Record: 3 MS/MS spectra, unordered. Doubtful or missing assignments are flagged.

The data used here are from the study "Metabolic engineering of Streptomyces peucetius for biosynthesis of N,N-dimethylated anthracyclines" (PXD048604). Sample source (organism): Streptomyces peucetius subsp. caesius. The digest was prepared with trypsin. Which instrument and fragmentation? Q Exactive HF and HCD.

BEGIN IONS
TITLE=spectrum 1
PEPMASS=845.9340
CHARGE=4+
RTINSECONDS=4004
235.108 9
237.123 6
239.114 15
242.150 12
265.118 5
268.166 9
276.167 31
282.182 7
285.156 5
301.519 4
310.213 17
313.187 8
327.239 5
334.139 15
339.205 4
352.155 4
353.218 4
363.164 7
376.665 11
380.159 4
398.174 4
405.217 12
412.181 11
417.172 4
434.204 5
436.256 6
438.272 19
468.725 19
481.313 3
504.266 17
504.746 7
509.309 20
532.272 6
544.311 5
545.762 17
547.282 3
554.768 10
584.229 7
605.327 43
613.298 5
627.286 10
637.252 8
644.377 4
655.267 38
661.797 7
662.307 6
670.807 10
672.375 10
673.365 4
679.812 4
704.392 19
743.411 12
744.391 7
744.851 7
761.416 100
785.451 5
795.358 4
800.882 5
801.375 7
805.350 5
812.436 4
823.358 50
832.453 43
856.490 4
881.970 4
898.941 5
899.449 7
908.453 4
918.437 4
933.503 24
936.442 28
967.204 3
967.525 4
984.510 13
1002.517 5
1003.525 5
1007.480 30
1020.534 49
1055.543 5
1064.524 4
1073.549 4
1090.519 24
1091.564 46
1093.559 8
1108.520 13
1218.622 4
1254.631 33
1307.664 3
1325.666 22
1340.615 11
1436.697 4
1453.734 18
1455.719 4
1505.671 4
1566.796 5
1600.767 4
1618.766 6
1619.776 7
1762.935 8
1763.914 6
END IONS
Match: THTDEAPALATYSFLPVIQAYASTAGVTVETR - 0.99
Assigned peaks: 235.108 is int. SF, 237.123 is int. TY-CO, 239.114 is b2, 242.150 is int. IQ, 265.118 is int. TY, 276.167 is y2, 282.182 is int. PAL, 310.213 is int. LPV, 313.187 is int. IQA, 353.218 is int. APAL, 363.164 is int. QAY, 376.665 is b7 2+, 380.159 is int. YSF-H2O, 398.174 is int. YSF, 412.181 is b8 2+, 434.204 is int. QAYA, 438.272 is int. PVIQ, 468.725 is b9 2+, 509.309 is int. PVIQA, 545.762 is b11-H2O 2+, 554.768 is b11 2+, 584.229 is b5, 605.327 is y5, 627.286 is b12-H2O 2+, 637.252 is b6-H2O, 655.267 is b6, 670.807 is b13-H2O 2+, 672.375 is int. PVIQAY, 679.812 is b13 2+, 704.392 is y6, 743.411 is y7-H2O, 744.391 is y7-NH3, 761.416 is y7, 795.358 is a8, 800.882 is b15-H2O 2+, 805.350 is b8-H2O, 823.358 is b8, 832.453 is y8, 881.970 is y17 2+, 898.941 is b17-H2O 2+, 899.449 is b17-H2O 2+ isotope, 908.453 is a9, 918.437 is b9-H2O, 933.503 is y9, 936.442 is b9, 1002.517 is y10-H2O, 1003.525 is y10-H2O isotope, 1007.480 is b10, 1020.534 is y10, 1073.549 is y11-H2O, 1090.519 is b11-H2O, 1091.564 is y11, 1108.520 is b11, 1254.631 is y12, 1307.664 is y13-H2O, 1325.666 is y13, 1340.615 is b13-H2O, 1436.697 is y14-NH3, 1453.734 is y14, 1505.671 is b14, 1566.796 is y15, 1600.767 is b15-H2O, 1618.766 is b15, 1619.776 is b15 isotope, 1762.935 is y17

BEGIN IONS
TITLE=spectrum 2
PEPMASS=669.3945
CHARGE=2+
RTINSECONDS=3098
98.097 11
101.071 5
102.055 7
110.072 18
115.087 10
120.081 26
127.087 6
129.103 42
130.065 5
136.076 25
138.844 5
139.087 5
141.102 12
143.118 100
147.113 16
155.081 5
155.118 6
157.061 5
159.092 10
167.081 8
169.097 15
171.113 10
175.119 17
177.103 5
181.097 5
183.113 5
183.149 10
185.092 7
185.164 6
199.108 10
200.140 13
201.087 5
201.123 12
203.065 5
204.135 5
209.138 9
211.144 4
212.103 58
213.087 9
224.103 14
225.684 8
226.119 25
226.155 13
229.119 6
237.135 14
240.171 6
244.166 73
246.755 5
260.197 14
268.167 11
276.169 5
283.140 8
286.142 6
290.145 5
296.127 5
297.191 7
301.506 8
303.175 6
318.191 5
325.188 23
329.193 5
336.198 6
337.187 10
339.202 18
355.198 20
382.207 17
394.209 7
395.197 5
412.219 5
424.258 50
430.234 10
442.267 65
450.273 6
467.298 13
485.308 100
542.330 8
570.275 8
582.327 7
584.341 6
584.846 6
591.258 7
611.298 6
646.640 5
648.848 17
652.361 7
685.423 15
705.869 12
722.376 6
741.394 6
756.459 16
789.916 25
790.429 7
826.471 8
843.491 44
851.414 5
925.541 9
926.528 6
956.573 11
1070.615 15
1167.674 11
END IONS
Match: [+57.0215]-LPNISASIPQLK - 0.90
Assigned peaks: 101.071 is Q immonium, 129.103 is y1-H2O, 143.118 is a1, 147.113 is y1, 171.113 is b1, 240.171 is a2, 260.197 is y2, 268.167 is b2, 325.188 is int. PNI, 339.202 is int. IPQ, 382.207 is b3, 412.219 is int. PNIS, 467.298 is y4-H2O, 485.308 is y4, 582.327 is b5, 584.341 is y11 2+, 584.846 is y11 2+ isotope, 685.423 is y6, 722.376 is b7-H2O, 756.459 is y7, 826.471 is y8-NH3, 843.491 is y8, 956.573 is y9, 1070.615 is y10, 1167.674 is y11

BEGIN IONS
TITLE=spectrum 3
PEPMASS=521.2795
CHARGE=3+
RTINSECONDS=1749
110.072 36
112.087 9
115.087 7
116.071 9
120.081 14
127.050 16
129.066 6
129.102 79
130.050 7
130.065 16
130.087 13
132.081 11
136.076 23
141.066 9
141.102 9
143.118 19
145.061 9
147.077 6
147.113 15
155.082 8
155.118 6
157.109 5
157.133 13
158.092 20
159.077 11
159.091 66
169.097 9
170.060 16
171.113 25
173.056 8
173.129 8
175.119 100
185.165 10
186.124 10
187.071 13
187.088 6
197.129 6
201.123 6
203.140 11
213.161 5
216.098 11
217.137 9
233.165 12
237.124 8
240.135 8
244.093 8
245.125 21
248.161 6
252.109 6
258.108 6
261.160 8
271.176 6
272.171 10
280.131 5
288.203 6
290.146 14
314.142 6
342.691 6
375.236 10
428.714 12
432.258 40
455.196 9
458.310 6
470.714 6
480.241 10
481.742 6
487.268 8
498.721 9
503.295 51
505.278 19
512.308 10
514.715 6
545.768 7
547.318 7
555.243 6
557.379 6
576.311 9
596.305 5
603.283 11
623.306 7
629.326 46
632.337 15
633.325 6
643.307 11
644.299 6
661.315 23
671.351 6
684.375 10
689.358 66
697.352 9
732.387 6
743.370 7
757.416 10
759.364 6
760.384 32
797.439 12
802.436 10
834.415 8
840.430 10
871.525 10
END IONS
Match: [+57.0215]-STEKSAVIGEAGSLR - 0.80; or STEK[+57.0215]SAVIGEAGSLR - 0.05
Assigned peaks (best match): 112.087 is R-NH3 immonium, 145.061 is b1, 157.109 is y1-H2O, 158.092 is y1-NH3, 175.119 is y1, 216.098 is int. AGS, 258.108 is int. GEA, 271.176 is y2-NH3, 288.203 is y2, 375.236 is y3, 432.258 is y4, 503.295 is y5, 632.337 is y6, 633.325 is a6, 643.307 is b6-H2O, 661.315 is b6, 671.351 is y7-H2O, 689.358 is y7, 732.387 is a7, 760.384 is b7, 802.436 is y8